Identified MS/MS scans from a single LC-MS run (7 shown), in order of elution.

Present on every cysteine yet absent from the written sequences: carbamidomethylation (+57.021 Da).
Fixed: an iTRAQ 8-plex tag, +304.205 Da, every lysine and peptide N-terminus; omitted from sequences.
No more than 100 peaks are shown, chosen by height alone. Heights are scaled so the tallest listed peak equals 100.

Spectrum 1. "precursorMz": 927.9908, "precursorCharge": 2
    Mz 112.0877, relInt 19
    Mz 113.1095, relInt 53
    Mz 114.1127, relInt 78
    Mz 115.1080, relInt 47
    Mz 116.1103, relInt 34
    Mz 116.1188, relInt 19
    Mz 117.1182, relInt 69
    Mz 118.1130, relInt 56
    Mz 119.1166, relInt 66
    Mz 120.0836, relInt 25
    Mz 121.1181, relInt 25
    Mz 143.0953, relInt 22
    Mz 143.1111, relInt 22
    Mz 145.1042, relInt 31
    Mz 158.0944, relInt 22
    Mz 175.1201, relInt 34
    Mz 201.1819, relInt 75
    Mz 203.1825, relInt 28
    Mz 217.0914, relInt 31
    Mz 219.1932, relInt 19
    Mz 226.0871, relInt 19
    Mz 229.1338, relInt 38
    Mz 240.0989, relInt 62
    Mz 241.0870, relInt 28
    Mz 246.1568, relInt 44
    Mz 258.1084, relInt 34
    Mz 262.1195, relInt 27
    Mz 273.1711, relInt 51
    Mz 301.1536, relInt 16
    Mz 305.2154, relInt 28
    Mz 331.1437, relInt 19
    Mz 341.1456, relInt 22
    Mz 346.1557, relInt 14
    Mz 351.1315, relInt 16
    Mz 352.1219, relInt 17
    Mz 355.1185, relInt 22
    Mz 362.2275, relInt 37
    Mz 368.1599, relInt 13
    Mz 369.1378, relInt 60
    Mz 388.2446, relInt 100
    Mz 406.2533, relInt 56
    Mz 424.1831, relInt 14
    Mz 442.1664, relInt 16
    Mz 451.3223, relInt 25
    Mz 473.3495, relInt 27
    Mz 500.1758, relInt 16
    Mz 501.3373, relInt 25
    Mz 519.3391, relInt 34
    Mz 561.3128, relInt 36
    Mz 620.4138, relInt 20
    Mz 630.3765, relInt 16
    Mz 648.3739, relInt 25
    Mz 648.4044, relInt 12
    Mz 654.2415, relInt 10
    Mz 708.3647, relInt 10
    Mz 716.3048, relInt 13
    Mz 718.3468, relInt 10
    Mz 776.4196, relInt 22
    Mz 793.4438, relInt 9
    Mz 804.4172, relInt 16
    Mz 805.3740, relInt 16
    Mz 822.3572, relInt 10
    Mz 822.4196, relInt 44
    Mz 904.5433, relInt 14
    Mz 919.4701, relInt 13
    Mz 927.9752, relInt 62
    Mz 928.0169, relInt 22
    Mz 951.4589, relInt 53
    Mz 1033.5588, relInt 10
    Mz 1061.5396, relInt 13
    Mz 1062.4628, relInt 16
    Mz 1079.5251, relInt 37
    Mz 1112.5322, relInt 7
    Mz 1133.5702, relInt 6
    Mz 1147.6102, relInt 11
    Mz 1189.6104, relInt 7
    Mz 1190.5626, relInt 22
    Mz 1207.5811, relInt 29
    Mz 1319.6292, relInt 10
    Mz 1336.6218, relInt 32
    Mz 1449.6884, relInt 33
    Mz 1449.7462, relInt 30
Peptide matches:
1. TLEQQENFSEVAR (prob. 0.99)
Mods: only the fixed ones | Monoisotopic mass: 1853.9426 Da | Precursor mass error: +13.2 ppm | Residues the ladder does not order: S9-V11
What each peak is: 112.09 imm(R-NH3); 113.11 tag reporter; 114.11 tag reporter; 115.11 tag reporter; 116.11 tag reporter; 116.12 tag reporter; 117.12 tag reporter; 118.11 tag reporter; 119.12 tag reporter; 121.12 tag reporter; 158.09 y1-NH3; 175.12 y1; 229.13 y2-NH3; 246.16 y2; 305.22 tag ion; 406.25 b1; 501.34 b2-H2O; 519.34 b2; 561.31 y5; 630.38 b3-H2O; 708.36 y6; 804.42 y7-H2O; 805.37 y7-NH3; 822.42 y7; 919.47 precursor-NH3(2+); 951.46 y8; 1033.56 b6; 1079.53 y9; 1147.61 b7; 1190.56 y10-NH3; 1207.58 y10; 1336.62 y11; 1449.69 y12

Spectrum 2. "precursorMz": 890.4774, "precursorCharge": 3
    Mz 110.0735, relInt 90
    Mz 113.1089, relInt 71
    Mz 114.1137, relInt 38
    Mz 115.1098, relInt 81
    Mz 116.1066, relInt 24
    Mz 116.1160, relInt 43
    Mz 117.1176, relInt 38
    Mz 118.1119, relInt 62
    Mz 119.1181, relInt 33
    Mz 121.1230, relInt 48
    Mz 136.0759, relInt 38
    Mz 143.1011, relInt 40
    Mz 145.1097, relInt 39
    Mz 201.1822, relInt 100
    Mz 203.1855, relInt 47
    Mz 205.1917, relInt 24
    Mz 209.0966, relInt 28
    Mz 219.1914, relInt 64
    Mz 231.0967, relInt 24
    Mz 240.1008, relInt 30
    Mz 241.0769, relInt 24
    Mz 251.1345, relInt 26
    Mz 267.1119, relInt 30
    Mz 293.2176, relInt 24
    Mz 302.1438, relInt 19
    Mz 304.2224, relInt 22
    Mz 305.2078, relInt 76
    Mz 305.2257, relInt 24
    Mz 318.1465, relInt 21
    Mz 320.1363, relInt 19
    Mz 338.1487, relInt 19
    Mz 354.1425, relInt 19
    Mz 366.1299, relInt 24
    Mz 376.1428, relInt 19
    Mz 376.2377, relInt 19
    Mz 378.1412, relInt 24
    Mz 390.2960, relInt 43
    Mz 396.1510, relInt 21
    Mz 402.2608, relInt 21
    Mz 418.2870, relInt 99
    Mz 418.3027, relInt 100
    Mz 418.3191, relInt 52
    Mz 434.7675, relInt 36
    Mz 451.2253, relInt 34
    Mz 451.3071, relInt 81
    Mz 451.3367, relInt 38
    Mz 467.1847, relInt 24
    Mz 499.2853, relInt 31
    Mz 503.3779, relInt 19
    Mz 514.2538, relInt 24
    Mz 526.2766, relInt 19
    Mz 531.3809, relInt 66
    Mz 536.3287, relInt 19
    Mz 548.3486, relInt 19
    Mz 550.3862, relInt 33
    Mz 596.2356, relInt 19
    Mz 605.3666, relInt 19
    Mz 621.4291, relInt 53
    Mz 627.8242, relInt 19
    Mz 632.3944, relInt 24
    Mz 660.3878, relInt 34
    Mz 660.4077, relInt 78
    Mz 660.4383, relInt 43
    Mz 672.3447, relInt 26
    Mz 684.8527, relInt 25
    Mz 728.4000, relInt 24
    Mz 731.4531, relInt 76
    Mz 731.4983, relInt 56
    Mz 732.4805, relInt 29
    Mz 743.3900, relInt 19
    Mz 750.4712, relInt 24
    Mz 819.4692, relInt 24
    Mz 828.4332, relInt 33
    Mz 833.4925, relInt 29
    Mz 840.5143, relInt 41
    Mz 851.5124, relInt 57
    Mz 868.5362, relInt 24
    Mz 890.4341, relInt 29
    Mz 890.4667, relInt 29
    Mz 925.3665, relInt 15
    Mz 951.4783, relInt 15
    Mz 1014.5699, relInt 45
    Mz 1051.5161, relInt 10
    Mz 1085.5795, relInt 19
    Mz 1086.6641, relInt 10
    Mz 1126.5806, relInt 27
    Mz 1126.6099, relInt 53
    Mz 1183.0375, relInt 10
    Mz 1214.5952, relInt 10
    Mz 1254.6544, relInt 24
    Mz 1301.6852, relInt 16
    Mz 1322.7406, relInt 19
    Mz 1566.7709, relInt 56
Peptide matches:
1. LLEAHEEQNSEAYTEAVK (prob. 0.99)
Mods: only the fixed ones | Monoisotopic mass: 2668.3805 Da | Precursor mass error: +11.2 ppm | Residues the ladder does not order: E3-A4, S10-A12, V17-K18
What each peak is: 110.07 imm(H); 113.11 tag reporter; 114.11 tag reporter; 115.11 tag reporter; 116.11 tag reporter; 116.12 tag reporter; 117.12 tag reporter; 118.11 tag reporter; 119.12 tag reporter; 136.08 imm(Y); 320.14 EAH-H2O internal; 338.15 EAH internal; 378.14 HEE-H2O internal; 390.30 a1; 396.15 HEE internal; 418.30 b1; 434.77 b5(2+); 467.18 EAHE internal; 499.29 b6(2+); 503.38 a2; 531.38 b2; 550.39 y2; 621.43 y3; 627.82 b8(2+); 684.85 b9(2+); 731.45 b4; 750.47 y4; 833.49 y5-H2O; 851.51 y5; 868.54 b5; 890.47 precursor(3+); 951.48 b14-H2O(2+); 1014.57 y6; 1051.52 b16-H2O(2+); 1126.61 b7; 1254.65 b8; 1301.69 y9; 1566.77 b11-H2O

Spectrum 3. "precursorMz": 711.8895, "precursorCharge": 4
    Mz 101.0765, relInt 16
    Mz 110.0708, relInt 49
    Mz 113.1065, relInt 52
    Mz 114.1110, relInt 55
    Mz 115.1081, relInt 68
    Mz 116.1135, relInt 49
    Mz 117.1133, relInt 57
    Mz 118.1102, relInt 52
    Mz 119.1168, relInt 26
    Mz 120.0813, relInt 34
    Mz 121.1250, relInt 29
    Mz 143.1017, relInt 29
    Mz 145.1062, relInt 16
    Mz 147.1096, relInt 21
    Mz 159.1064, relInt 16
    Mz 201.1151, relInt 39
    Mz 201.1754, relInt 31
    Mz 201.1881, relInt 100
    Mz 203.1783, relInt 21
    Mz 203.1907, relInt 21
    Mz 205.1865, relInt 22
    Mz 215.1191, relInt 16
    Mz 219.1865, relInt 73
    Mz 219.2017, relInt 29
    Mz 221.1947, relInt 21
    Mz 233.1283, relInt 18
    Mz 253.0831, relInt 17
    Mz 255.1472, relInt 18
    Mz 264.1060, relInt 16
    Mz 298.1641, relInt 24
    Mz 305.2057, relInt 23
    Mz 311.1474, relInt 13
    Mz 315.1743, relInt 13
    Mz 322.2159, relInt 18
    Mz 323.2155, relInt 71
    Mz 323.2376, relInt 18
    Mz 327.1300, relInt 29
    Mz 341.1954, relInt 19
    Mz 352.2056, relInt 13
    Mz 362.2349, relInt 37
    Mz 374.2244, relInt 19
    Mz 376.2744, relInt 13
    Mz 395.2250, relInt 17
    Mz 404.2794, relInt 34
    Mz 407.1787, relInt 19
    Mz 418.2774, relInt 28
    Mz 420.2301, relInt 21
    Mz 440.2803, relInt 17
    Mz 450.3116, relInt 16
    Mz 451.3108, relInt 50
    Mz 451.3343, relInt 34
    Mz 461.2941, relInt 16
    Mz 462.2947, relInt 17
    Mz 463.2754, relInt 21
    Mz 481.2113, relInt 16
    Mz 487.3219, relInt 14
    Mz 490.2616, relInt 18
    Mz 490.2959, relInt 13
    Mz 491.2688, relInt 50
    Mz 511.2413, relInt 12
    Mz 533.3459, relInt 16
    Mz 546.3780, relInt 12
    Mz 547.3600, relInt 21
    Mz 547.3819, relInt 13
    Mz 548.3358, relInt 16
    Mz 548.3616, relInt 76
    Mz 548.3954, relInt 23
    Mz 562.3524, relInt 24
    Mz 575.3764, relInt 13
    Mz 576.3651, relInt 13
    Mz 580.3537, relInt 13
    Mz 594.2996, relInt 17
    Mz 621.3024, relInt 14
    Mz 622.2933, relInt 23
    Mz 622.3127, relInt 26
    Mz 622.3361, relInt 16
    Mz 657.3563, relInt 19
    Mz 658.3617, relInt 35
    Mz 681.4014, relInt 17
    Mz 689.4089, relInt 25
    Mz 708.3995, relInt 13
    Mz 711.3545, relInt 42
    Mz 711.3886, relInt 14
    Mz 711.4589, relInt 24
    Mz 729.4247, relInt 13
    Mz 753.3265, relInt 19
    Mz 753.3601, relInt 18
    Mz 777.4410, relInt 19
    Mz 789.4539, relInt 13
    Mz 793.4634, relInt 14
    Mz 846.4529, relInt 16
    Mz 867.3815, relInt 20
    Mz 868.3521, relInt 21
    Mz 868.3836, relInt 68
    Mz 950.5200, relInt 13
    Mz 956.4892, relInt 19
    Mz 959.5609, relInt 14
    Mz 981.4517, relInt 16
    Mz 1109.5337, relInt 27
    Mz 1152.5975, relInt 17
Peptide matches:
1. GEMMDLQHGSLFLKTPK (prob. 0.99)
Mods: only the fixed ones | Monoisotopic mass: 2843.5806 Da | Precursor mass error: -18.1 ppm | Residues the ladder does not order: H8-T15
What each peak is: 110.07 imm(H); 113.11 tag reporter; 114.11 tag reporter; 115.11 tag reporter; 116.11 tag reporter; 117.11 tag reporter; 118.11 tag reporter; 119.12 tag reporter; 362.23 b1; 451.31 y1; 463.28 a2; 491.27 b2; 548.36 y2; 622.31 b3; 753.36 b4; 868.38 b5; 981.45 b6; 1109.53 b7

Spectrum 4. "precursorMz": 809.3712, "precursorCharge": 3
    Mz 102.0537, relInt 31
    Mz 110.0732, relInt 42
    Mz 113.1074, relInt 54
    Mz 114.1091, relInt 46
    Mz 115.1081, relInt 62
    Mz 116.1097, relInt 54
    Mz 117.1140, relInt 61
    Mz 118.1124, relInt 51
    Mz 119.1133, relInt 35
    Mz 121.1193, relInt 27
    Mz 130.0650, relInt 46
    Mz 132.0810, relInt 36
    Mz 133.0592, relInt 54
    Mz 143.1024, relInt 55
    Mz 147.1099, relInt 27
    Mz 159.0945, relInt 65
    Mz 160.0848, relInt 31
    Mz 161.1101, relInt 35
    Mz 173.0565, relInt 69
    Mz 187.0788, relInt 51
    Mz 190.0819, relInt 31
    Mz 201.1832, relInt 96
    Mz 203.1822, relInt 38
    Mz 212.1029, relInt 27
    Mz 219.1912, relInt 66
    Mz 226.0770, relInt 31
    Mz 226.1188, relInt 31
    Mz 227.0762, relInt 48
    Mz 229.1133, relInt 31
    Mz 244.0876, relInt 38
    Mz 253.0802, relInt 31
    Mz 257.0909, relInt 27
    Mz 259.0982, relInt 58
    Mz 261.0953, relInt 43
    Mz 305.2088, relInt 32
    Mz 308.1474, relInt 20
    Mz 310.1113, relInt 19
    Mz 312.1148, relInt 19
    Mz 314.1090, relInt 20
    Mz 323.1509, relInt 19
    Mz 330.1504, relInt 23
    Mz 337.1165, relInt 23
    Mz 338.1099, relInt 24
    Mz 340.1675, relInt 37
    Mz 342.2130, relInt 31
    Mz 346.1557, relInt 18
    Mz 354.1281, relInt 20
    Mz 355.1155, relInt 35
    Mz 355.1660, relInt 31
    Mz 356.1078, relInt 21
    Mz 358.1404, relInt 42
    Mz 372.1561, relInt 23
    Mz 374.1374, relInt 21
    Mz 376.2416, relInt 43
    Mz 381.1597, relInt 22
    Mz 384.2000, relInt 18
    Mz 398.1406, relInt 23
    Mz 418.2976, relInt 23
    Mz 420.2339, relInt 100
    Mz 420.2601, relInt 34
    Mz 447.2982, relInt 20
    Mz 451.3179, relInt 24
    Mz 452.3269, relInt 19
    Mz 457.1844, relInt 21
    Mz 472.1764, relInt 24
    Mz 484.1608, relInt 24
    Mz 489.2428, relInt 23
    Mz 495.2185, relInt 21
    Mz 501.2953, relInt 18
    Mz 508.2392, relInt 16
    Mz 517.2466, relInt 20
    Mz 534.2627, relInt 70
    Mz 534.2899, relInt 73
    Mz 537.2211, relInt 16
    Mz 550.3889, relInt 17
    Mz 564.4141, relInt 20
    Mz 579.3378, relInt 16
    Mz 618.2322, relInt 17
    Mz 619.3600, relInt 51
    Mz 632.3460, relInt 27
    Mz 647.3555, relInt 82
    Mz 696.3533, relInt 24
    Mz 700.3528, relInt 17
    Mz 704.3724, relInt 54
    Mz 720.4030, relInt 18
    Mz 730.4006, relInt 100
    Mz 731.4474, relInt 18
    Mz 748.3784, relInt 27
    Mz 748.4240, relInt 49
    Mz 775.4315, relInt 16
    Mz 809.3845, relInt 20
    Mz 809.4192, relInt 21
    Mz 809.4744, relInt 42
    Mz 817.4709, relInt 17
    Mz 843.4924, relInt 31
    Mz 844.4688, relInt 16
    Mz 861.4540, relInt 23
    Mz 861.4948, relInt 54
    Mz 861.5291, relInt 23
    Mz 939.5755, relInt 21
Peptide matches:
1. DNLTLWTSDQQDEEAGEGN (prob. 0.90)
Mods: only the fixed ones | Monoisotopic mass: 2425.0824 Da | Precursor mass error: +3.9 ppm | Residues the ladder does not order: W6-E17
What each peak is: 102.05 imm(E); 113.11 tag reporter; 114.11 tag reporter; 115.11 tag reporter; 116.11 tag reporter; 117.11 tag reporter; 118.11 tag reporter; 119.11 tag reporter; 121.12 tag reporter; 133.06 y1; 159.09 imm(W); 173.06 y2-NH3; 190.08 y2; 305.21 tag ion; 358.14 y4-H2O; 420.23 b1; 517.25 b2-NH3; 534.29 b2; 619.36 a3; 647.36 b3; 730.40 b4-H2O; 748.42 b4; 843.49 b5-H2O; 844.47 b5-NH3; 861.49 b5

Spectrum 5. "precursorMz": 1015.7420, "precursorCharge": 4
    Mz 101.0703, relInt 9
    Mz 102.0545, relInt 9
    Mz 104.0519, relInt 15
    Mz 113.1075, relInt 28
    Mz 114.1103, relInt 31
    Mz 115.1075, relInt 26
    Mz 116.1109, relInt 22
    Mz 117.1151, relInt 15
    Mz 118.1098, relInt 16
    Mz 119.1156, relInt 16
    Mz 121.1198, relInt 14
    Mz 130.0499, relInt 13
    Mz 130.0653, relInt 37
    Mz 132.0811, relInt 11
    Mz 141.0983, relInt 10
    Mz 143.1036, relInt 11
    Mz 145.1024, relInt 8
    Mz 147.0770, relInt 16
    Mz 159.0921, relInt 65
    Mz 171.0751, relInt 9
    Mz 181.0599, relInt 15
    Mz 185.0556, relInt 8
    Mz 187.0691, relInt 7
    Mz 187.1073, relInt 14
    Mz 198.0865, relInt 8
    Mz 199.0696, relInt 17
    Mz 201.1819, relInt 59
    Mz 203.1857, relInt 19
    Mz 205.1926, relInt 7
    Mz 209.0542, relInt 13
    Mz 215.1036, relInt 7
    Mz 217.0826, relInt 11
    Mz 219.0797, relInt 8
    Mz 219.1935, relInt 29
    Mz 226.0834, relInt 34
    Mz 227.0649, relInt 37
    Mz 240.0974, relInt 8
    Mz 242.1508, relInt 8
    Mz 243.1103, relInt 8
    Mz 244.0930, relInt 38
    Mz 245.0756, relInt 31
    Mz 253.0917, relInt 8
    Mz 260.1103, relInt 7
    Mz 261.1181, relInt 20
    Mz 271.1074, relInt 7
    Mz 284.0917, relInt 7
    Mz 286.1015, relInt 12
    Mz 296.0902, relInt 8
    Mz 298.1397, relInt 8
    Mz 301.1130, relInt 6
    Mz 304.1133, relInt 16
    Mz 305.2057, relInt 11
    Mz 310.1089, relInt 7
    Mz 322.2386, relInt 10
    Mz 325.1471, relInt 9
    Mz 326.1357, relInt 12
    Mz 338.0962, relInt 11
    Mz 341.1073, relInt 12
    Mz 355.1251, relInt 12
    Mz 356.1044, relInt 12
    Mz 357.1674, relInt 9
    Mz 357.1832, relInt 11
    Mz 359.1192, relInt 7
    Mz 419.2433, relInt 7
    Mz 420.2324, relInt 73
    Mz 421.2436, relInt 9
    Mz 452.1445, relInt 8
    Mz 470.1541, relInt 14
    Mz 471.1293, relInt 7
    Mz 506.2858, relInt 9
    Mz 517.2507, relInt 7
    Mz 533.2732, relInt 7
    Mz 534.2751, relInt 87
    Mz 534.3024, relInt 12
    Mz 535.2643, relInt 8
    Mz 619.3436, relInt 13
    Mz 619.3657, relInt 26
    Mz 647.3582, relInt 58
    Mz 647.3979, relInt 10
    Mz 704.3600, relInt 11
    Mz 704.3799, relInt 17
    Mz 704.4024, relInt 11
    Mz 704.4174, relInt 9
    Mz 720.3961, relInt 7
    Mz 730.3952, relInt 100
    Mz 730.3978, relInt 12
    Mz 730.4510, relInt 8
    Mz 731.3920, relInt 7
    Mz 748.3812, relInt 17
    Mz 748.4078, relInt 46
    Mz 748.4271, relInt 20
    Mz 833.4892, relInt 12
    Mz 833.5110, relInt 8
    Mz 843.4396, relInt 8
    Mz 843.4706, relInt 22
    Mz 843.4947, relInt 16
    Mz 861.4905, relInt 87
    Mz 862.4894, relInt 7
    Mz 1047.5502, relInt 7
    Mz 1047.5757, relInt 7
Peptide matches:
1. DNLTLWTSDMQGDGEEQNKEALQDVEDENQ (prob. 0.90)
Mods: only the fixed ones | Monoisotopic mass: 4058.8749 Da | Precursor mass error: +15.8 ppm | Residues the ladder does not order: T7-E28
What each peak is: 101.07 imm(Q); 102.05 imm(E); 104.05 imm(M); 113.11 tag reporter; 114.11 tag reporter; 115.11 tag reporter; 116.11 tag reporter; 117.12 tag reporter; 118.11 tag reporter; 119.12 tag reporter; 121.12 tag reporter; 130.05 y1-NH3; 147.08 y1; 159.09 imm(W); 244.09 y2-NH3; 261.12 y2; 286.10 TSD-H2O internal; 301.11 QGD internal; 304.11 TSD internal; 341.11 DEN-H2O internal; 359.12 DEN internal; 420.23 b1; 506.29 a2; 517.25 b2-NH3; 534.28 b2; 619.37 a3; 647.36 b3; 730.40 b4-H2O; 748.41 b4; 843.49 b5-H2O; 861.49 b5; 862.49 b5 iso1; 1047.58 b6

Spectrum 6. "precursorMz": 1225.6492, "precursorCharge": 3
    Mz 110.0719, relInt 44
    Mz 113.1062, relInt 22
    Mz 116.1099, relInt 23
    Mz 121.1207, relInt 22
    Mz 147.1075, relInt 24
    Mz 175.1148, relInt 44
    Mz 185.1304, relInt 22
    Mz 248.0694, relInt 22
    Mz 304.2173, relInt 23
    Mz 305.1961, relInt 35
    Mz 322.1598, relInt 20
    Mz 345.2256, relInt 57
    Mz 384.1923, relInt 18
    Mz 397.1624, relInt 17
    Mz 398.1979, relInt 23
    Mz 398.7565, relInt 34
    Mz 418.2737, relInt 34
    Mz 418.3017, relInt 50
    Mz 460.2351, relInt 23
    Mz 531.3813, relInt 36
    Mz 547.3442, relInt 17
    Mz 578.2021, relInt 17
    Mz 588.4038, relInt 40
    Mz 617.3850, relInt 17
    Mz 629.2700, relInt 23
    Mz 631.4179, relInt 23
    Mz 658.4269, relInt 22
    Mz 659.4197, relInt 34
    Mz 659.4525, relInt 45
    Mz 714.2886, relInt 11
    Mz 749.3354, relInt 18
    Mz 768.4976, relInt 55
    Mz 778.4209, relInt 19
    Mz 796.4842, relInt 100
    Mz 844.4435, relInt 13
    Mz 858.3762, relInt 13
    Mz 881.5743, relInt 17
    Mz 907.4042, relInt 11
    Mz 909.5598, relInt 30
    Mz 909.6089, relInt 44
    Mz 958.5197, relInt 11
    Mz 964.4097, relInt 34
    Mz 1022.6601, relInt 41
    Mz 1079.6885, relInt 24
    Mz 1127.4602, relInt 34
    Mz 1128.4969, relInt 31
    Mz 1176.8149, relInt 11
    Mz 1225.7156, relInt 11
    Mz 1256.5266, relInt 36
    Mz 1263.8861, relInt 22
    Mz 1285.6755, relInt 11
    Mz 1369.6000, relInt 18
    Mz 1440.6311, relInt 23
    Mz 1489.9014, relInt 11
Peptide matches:
1. ILGAHILGPGAGEM(ox)VNEAALALEYGASCEDVAR (prob. 0.98)
Mods: oxidation on M14 | Monoisotopic mass: 3673.8387 Da | Precursor mass error: +23.7 ppm | Residues the ladder does not order: P9-G10, A11-L20, A26-S27, C28-D30, V31-R33
What each peak is: 110.07 imm(H); 113.11 tag reporter; 116.11 tag reporter; 121.12 tag reporter; 185.13 AL internal; 248.07 SC internal; 345.23 y3; 398.76 b5(2+); 418.30 b1; 531.38 b2; 588.40 b3; 617.39 b10(2+); 659.45 b4; 749.34 y6; 796.48 b5; 907.40 y8; 964.41 y9; 1022.66 b7; 1079.69 b8; 1127.46 y10; 1256.53 y11; 1369.60 y12; 1440.63 y13

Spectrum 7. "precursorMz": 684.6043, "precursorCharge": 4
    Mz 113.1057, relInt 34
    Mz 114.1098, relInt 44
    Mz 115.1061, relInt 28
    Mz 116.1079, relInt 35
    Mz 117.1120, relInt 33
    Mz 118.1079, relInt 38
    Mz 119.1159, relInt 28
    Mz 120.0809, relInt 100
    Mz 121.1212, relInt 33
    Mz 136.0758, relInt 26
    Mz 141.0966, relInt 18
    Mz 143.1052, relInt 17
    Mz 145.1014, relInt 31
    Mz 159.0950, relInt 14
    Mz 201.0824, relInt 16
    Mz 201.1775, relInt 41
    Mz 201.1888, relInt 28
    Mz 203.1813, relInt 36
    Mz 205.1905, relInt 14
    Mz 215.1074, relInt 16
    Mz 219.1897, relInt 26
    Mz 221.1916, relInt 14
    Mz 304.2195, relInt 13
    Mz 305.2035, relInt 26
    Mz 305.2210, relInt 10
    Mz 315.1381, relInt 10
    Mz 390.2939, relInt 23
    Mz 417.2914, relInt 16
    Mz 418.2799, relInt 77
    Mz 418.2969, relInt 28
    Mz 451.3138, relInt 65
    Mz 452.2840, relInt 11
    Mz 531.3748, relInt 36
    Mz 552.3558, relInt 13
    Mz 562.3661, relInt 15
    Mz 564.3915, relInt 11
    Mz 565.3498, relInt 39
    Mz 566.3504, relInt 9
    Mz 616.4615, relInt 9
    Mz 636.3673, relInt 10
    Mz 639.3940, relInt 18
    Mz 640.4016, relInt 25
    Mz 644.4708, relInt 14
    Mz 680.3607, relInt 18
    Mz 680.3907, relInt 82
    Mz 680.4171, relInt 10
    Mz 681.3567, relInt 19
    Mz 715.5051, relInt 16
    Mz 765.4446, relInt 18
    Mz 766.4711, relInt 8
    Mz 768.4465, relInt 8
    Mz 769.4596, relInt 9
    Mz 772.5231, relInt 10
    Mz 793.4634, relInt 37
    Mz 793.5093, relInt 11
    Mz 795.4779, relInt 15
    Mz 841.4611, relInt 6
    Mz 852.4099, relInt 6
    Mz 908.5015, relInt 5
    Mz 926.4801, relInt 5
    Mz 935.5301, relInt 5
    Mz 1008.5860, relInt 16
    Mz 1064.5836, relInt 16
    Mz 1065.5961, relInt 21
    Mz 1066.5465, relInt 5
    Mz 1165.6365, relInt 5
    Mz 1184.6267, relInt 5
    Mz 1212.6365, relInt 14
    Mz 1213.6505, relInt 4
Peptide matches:
1. LLLAGYDDFNCNVWDALK (prob. 0.90)
Mods: only the fixed ones | Monoisotopic mass: 2734.4250 Da | Precursor mass error: -13.5 ppm | Residues the ladder does not order: Y6-D8, F9-A16
What each peak is: 113.11 tag reporter; 114.11 tag reporter; 115.11 tag reporter; 116.11 tag reporter; 117.11 tag reporter; 118.11 tag reporter; 119.12 tag reporter; 121.12 tag reporter; 136.08 imm(Y); 390.29 a1; 418.30 b1; 451.31 y1; 531.37 b2; 564.39 y2; 616.46 a3; 644.47 b3; 680.36 precursor-NH3(4+); 715.51 b4; 772.52 b5; 1165.64 b8

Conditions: Species: Rattus norvegicus. Proteolysis: trypsin. Data were collected on TripleTOF 5600.